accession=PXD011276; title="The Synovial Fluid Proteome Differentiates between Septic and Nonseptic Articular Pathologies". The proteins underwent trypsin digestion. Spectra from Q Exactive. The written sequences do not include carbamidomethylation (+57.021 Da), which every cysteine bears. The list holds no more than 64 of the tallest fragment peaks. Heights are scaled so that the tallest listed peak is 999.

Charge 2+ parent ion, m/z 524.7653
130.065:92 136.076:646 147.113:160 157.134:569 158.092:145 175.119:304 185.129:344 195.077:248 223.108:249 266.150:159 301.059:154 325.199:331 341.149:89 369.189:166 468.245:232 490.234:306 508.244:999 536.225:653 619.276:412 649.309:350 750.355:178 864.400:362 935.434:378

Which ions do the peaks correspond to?
ion	m/z
y1	175.119
y4	536.225
y5	649.309
y6	750.355
y7	864.400
y8	935.434
b2	185.129
y1-NH3	158.092
a2	157.134

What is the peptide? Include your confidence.
- IANTLCNSR (very high)

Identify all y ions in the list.
y1, y4, y5, y6, y7 and y8.

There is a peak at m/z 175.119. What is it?
At m/z 175.119: y1, corresponding to the last residue (R), charge 1+.